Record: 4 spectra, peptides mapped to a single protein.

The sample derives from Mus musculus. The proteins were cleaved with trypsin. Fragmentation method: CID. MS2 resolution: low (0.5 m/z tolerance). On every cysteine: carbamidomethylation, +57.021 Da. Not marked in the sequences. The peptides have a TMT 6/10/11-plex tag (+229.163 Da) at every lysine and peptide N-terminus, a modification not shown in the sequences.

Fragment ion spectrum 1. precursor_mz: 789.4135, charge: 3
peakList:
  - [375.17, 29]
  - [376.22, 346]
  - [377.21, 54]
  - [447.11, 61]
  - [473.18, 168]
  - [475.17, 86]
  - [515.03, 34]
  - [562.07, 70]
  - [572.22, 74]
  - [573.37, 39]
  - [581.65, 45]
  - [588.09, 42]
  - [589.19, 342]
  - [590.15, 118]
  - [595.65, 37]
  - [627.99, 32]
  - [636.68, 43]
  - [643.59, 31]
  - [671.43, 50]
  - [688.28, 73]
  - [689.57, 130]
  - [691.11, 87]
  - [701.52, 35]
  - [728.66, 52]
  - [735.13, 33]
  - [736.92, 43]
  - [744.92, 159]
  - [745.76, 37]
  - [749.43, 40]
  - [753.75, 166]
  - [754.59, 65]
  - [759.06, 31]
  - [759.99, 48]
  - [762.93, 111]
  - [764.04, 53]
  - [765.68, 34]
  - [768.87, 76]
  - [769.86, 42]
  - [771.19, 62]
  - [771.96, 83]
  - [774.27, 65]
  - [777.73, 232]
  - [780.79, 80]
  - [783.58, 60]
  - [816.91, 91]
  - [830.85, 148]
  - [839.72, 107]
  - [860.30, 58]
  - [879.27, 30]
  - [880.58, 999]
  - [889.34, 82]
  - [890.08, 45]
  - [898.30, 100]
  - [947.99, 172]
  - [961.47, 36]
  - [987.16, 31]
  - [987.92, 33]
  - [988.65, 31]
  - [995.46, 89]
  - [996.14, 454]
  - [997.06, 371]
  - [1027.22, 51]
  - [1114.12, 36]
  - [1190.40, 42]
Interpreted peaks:
  376.22 y(1) +K
  475.17 y(2) +V
  589.19 y(3) +N
  688.28 y(4) +V
  860.30 y(6) +AT
  588.09 b(3) +CVV
  581.65 b(9)(2+)
  689.57 b(11)(2+) +QS
  753.75 b(12)(2+) +E
  996.14 b(17)(2+)
  744.92 b(12)-H2O(2+)
  880.58 b(15)-H2O(2+)
  780.79 b(13)-H2O(2+) or b(13)-NH3(2+)
  839.72 b(14)(2+) or y(14)(2+)
  889.34 b(6) or b(15)(2+)
  377.21 y(1)+i
  590.15 y(3)+i
Sequence: CVVTAEDGTQSEATVNVK [0.99]

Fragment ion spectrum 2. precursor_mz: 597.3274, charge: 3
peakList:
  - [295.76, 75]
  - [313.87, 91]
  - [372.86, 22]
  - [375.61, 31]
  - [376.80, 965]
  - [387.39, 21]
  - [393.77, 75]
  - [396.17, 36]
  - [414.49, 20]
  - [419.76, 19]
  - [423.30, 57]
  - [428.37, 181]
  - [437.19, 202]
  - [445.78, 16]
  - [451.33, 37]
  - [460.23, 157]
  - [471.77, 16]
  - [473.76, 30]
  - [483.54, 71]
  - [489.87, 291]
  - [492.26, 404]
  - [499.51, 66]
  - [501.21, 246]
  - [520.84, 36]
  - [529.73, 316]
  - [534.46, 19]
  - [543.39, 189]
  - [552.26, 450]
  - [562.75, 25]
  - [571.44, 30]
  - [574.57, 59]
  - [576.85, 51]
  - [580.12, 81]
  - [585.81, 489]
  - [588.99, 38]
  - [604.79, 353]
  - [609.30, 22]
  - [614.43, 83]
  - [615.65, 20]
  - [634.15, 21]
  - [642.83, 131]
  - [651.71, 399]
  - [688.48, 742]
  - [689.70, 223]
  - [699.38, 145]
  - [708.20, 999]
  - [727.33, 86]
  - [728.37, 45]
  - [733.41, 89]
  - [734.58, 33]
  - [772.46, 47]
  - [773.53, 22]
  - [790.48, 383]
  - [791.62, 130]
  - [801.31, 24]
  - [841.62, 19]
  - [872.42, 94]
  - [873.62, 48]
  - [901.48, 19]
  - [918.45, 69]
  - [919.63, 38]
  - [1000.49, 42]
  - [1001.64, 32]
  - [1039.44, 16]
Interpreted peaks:
  733.41 y(4)
  790.48 y(5) +G
  918.45 y(6) +Q
  460.23 y(6)(2+)
  552.26 y(8)(2+) +PS
  688.48 b(5)
  872.42 b(7) +PS
  437.19 b(7)(2+)
  1000.49 b(8) +Q
  501.21 b(8)(2+)
  529.73 b(9)(2+) +G
  651.71 b(11)(2+) +ED
  708.20 b(12)(2+) +L
  772.46 y(5)-H2O
  734.58 y(4)+i
  791.62 y(5)+i
  873.62 b(7)+i
  919.63 y(6)+i
  1001.64 b(8)+i
Sequence: AATTNPSQGEDLK [0.99]

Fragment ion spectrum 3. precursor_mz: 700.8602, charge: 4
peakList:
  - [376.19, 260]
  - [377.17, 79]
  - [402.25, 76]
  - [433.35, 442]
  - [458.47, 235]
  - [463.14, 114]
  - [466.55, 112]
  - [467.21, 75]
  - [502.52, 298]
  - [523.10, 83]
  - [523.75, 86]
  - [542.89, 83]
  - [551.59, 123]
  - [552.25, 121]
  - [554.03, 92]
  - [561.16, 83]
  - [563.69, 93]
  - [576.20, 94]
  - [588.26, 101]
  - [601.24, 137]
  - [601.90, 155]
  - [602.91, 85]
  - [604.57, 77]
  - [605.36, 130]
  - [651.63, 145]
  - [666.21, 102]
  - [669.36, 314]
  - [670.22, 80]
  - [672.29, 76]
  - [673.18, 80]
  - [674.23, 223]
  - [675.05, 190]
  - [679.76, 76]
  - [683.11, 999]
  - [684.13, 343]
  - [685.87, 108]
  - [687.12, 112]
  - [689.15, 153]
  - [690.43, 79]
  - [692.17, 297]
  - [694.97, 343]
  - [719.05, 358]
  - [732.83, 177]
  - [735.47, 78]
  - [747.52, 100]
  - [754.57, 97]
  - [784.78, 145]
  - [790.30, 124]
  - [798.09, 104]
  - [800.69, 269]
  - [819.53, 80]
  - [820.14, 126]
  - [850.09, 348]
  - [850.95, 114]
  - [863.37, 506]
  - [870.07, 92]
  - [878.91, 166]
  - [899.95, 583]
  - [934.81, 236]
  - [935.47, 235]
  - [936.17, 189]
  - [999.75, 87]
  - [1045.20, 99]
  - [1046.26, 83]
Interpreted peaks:
  376.19 y(1) +K
  433.35 y(2) +G
  561.16 y(3) +Q
  683.11 y(10)(2+)
  669.36 b(9)(2+)
  719.05 b(10)(2+) +V
  850.09 b(12)(2+) +YV
  999.75 b(15)(2+) +VAE
  672.29 y(4)-NH3
  377.17 y(1)+i
Sequence: SLDWNAEYEVYVVAENQQGK [0.99]

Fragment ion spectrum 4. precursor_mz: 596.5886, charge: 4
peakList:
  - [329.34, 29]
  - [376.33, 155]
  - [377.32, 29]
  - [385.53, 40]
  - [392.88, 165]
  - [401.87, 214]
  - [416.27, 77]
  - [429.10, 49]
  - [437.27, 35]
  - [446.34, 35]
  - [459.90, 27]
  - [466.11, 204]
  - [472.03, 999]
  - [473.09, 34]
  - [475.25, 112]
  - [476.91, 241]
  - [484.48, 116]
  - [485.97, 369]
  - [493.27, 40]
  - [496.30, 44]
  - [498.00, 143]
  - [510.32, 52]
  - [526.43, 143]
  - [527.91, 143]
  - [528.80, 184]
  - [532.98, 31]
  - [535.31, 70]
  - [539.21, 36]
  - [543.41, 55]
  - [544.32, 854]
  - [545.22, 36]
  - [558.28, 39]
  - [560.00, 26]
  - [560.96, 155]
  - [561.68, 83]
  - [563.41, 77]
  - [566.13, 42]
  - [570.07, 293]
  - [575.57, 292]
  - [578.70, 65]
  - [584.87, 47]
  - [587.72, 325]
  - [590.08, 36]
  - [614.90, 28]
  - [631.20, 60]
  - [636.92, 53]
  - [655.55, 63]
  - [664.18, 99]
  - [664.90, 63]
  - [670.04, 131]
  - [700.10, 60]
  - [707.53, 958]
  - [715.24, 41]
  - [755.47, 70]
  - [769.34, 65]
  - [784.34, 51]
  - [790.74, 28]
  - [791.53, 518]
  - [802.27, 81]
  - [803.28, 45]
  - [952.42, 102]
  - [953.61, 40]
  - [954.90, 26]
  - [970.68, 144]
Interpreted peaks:
  376.33 y(1) +K
  475.25 y(2) +V
  401.87 y(5)(2+) +PTE
  970.68 y(7) +PA
  485.97 y(7)(2+)
  700.10 y(9)(2+) +AK
  446.34 b(2) +SE
  543.41 b(3) +P
  769.34 b(5) +PE
  528.80 b(8)(2+) +SEA
  707.53 b(9)(2+) +K
  791.53 b(11)(2+) +PA
  377.32 y(1)+i
Sequence: SEPPESEAKPAPTEVK [0.99]

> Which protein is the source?
Neural cell adhesion molecule 1 (Ncam1, P13595).

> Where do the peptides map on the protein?
CVVTAEDGTQSEATVNVK (96-113), SLDWNAEYEVYVVAENQQGK (663-682), AATTNPSQGEDLK (1010-1022), SEPPESEAKPAPTEVK (1084-1099).

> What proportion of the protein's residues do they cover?
67/1115 residues (6%).